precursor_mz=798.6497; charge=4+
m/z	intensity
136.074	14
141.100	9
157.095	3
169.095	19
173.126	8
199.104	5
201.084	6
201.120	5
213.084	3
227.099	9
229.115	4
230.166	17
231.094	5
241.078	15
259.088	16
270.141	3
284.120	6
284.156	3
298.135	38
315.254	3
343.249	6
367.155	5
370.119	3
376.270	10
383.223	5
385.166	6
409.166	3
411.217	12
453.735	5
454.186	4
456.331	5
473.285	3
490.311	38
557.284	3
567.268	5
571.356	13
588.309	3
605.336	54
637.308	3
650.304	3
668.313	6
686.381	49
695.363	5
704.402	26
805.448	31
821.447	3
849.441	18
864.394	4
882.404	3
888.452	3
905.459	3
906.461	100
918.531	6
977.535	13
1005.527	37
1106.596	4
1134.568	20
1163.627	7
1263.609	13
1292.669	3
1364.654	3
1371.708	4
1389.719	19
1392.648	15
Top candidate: [TMT6plex]-LIDDYGVEEEPAELPEGTSLTVDNK[TMT6plex] (secure, 99%)
Mods: a TMT 6/10/11-plex tag on the N-terminus and a TMT 6/10/11-plex tag on K25
Elemental formula: C134[13C]8H225N29[15N]2O51
Calculated mass: 3190.6175 Da
Bond coverage: 19 of 24
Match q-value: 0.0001
Source protein: Transcriptional activator protein Pur-alpha (Pura, P42669)
Organism: Mus musculus
Neutral mass: 3190.570 Da
Order not fixed by the main ion series: P11-L14, G17-S19
Assignments: 376.27 (y1 +K[TMT6plex]), 490.31 (y2 +N), 605.34 (y3 +D), 704.40 (y4 +V), 805.45 (y5 +T), 918.53 (y6 +L), 1163.63 (y9 +GTS), 1292.67 (y10 +E), 1389.72 (y11 +P), 695.36 (y11²⁺), 343.25 (b1 +[TMT6plex]-L), 456.33 (b2 +I), 571.36 (b3 +D), 686.38 (b4 +D), 849.44 (b5 +Y), 906.46 (b6 +G), 1005.53 (b7 +V), 1134.57 (b8 +E), 1263.61 (b9 +E), 1392.65 (b10 +E), 473.29 (y2-NH3), 588.31 (y3-NH3), 1371.71 (y11-H2O), 888.45 (b6-H2O), 315.25 (a1), 821.45 (a5), 977.54 (a7), 1364.65 (a10), 141.10 (int. PA-CO), 157.10 (int. GV), 169.10 (int. PA), 173.13 (int. SL-CO), 199.10 (int. EP-CO), 201.08 (int. AE), 201.12 (int. SL), 227.10 (int. EP), 229.12 (int. ID), 231.09 (int. EE-CO), 241.08 (int. EE-H2O), 259.09 (int. EE), 284.12 (int. PEG), 298.14 (int. EPA), 385.17 (int. PEGT), 411.22 (int. PAEL), 637.31 (int. PAELPE), 136.07 (imm(Y)), 230.17 (whole tag)

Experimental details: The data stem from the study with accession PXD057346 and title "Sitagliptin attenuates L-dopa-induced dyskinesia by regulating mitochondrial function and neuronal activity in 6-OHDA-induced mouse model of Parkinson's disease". In terms of species, the sample is from Mus musculus. The sample: run type: fraction series; material: striatum; mixed conditions: vehicle + L-dopa and sitagliptin + L-dopa; fraction: fraction 01. The digest was prepared with trypsin. How were the spectra acquired? On Orbitrap Exploris 240, using HCD.